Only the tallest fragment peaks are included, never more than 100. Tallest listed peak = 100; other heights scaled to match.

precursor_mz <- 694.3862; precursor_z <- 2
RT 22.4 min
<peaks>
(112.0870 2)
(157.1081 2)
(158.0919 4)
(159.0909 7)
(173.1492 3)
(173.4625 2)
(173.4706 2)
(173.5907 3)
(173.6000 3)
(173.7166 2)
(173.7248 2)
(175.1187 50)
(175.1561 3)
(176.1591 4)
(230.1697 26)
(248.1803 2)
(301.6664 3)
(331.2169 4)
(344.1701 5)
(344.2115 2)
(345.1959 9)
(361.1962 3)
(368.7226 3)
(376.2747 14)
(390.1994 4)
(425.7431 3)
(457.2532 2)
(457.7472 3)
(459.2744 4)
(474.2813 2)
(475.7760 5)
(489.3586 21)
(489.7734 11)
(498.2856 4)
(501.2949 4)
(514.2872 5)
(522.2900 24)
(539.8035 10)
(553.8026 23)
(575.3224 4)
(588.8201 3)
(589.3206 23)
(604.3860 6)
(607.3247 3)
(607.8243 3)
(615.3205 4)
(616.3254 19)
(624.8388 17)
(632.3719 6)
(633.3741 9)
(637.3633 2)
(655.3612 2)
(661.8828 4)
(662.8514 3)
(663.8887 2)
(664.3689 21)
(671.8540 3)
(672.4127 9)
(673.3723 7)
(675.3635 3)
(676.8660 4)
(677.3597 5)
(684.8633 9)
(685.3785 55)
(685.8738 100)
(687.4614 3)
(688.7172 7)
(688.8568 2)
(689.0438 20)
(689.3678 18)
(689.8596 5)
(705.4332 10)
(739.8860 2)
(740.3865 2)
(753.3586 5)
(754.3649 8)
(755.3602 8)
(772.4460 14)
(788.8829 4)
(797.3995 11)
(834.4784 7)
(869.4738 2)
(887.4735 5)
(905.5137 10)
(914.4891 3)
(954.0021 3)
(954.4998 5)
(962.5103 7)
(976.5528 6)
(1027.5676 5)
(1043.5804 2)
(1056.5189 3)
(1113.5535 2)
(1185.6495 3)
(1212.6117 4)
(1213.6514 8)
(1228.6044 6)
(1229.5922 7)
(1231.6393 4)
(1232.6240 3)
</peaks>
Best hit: (+229.16)-DRDQAVLWR
ID confidence: 99%
PTMs: a TMT 6/10/11-plex tag on the N-terminus
Elemental formula: C58[13C]4H99N18[15N]O17
Intensity explained: 46%
Source protein: Iron-sulfur cluster carrier protein (DQK91_06910, A0A6P1ZIJ5)
Precursor neutral mass: 1386.758 Da
Order taken from the database: Q4-V6
Ions assigned: 175.1187 [y1], 361.1962 [y2], 474.2813 [y3], 772.4460 [y6], 887.4735 [y7], 1043.5804 [y8], 522.2900 [y8²⁺], 345.1959 [b1], 501.2949 [b2], 616.3254 [b3], 914.4891 [b6], 457.7472 [b6²⁺], 1027.5676 [b7], 514.2872 [b7²⁺], 1213.6514 [b8], 607.3247 [b8²⁺], 157.1081 [y1-H2O], 158.0919 [y1-NH3], 344.1701 [y2-NH3], 457.2532 [y3-NH3], 797.3995 [b5-H2O], 1185.6495 [a8], 685.3785 [precursor-H2O²⁺], 685.8738 [precursor-NH3²⁺], 112.0870 [immonium R-NH3], 159.0909 [immonium W], 230.1697 [intact tag], 607.8243 [b8²⁺ M+1]

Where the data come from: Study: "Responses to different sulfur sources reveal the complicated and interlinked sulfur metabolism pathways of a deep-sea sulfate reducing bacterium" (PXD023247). Sample species: Oceanidesulfovibrio marinus. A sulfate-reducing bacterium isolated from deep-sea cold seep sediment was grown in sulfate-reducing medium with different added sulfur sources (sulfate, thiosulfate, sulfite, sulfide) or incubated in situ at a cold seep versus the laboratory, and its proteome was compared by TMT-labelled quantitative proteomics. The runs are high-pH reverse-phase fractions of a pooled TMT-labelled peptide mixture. Sample details: run type: fraction series; strain: CS1; material: cells. Digested with trypsin. Fragmentation was carried out by HCD, with Q Exactive Plus as the instrument.